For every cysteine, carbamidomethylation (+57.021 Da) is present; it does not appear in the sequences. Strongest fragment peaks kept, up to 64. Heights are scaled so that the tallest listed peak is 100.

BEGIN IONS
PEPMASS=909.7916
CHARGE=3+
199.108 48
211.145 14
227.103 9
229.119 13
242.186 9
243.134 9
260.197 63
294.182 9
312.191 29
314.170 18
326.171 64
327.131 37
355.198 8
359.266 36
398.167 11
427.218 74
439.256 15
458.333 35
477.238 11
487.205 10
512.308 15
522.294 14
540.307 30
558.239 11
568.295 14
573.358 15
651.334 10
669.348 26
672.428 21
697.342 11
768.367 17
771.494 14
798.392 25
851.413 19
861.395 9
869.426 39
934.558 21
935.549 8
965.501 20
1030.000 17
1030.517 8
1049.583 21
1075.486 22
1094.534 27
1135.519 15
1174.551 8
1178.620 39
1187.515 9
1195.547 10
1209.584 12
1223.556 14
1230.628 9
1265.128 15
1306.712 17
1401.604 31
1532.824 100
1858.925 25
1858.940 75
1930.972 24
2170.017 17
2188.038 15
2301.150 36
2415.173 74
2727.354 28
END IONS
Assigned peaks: b2 (199.11), PI internal (211.15), PE internal (227.10), ID internal (229.12), y2-H2O (242.19), LE internal (243.13), y2 (260.20), b3-H2O (294.18), b3 (312.19), VVD internal (314.17), PID internal (326.17), PND internal (327.13), PEK internal (355.20), y3 (359.27), APND internal (398.17), b4 (427.22), PIDL internal (439.26), y4 (458.33), DLEE internal (487.21), a5 (512.31), b5-H2O (522.29), b5 (540.31), PIDLE internal (568.30), y5 (573.36), b6-H2O (651.33), b6 (669.35), y6 (672.43), PIDLEE internal (697.34), y7 (771.49), b7 (798.39), b8-H2O (851.41), b8 (869.43), y8 (934.56), y17²⁺ (965.50), y18²⁺ (1030.00), y9 (1049.58), y19²⁺ (1094.53), b20²⁺ (1135.52), y10 (1178.62), b11 (1195.55), y22²⁺ (1265.13), y11 (1306.71), y13 (1532.82), y16 (1858.94), y19-H2O (2170.02), y19 (2188.04), y20 (2301.15), precursor (2727.35)
Ranking:
* TPIDLEEAPNDPEKEDYVVDVVLK | secure, 99%
Modified residues: none | Intensity explained: 81% | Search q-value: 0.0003 | Protein: Pyruvate decarboxylase (BJF96_g10023, A0A2J8D0J1) | Position in protein: 191-214 | Species: Verticillium dahliae | Neutral mass: 2726.353 Da | Order not shown by the fragments: T1-P2, P9-D11, P12-E13, L23-K24

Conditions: The sample was taken from Verticillium dahliae JR2. Cleaved with trypsin. MS instrument: Q Exactive HF. The software merged each recognised isotope cluster into one peak at charge 1.